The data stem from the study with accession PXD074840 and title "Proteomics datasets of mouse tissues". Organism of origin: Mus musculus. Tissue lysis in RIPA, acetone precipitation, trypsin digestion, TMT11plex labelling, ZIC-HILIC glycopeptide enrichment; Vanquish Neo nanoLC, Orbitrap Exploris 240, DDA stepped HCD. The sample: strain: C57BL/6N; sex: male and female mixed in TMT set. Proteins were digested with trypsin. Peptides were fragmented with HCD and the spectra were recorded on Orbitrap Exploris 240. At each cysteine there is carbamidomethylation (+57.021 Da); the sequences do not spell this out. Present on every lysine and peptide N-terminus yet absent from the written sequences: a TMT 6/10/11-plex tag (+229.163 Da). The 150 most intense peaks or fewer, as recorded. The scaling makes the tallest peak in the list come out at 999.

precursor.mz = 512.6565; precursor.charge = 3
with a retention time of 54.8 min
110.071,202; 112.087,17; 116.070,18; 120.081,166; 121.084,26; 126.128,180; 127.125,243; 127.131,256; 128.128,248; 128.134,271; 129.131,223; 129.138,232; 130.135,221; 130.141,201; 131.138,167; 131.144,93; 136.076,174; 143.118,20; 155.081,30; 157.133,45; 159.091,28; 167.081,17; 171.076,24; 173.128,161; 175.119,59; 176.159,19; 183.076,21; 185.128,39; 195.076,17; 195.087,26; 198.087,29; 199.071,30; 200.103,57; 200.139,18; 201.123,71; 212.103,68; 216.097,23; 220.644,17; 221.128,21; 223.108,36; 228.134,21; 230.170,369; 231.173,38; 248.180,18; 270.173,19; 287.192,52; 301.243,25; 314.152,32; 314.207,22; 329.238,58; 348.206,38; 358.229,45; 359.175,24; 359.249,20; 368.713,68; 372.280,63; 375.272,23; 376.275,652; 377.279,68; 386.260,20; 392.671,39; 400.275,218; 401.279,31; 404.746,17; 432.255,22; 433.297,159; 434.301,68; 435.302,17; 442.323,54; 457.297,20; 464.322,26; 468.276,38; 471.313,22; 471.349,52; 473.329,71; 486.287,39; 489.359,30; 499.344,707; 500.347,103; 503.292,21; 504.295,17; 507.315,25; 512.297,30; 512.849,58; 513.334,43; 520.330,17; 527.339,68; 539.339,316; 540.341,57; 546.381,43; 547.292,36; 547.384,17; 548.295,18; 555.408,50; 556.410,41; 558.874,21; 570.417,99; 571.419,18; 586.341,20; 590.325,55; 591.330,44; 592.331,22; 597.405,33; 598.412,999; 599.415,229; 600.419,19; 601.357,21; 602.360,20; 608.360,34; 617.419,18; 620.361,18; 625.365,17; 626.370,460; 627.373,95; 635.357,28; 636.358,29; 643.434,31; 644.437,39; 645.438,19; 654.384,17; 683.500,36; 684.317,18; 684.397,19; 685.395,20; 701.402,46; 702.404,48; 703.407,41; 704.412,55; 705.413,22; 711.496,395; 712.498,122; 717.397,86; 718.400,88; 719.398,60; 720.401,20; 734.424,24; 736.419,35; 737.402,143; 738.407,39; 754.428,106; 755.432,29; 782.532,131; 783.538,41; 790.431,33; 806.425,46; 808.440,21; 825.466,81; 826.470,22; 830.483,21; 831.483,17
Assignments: 376.275 -> y1, 539.339 -> y2, 270.173 -> y2 2+, 626.370 -> y3, 754.428 -> y4, 825.466 -> y5, 287.192 -> b1, 400.275 -> b2, 499.344 -> b3, 598.412 -> b4, 711.496 -> b5, 782.532 -> b6, 359.249 -> y1-NH3, 608.360 -> y3-H2O, 736.419 -> y4-H2O, 737.402 -> y4-NH3, 368.713 -> y4-H2O 2+, 808.440 -> y5-NH3, 372.280 -> a2, 471.349 -> a3, 570.417 -> a4, 683.500 -> a5, 157.133 -> int(LA-CO), 185.128 -> int(LA), 198.087 -> int(QS-H2O), 200.103 -> int(AQ), 216.097 -> int(QS), 136.076 -> immonium Y, 230.170 -> tag ion, 126.128 -> tag reporter, 127.125 -> tag reporter, 127.131 -> tag reporter, 128.128 -> tag reporter, 128.134 -> tag reporter, 129.131 -> tag reporter, 129.138 -> tag reporter, 130.135 -> tag reporter, 130.141 -> tag reporter, 131.138 -> tag reporter, 131.144 -> tag reporter, 231.173 -> tag ion isotope, 377.279 -> y1 isotope, 401.279 -> b2 isotope, 500.347 -> b3 isotope, 540.341 -> y2 isotope, 571.419 -> a4 isotope, 599.415 -> b4 isotope, 600.419 -> b4 2nd isotope, 627.373 -> y3 isotope, 712.498 -> b5 isotope, 738.407 -> y4-NH3 isotope, 755.432 -> y4 isotope, 783.538 -> b6 isotope, 826.470 -> y5 isotope
Putative peptide: GIVVLAQSYK [firm]
Modified residues: only the fixed ones; Calculated monoisotopic mass: 1534.9489 Da; Precursor error: -0.8 ppm; Matched intensity: 70%; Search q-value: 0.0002; Protein: Aldo-keto reductase family 1, member C19 (Akr1c19, G3X9Y6); Location: 264-273; Taxon: Mus musculus; Observed mass: 1534.948 Da; Order not shown by the fragments: none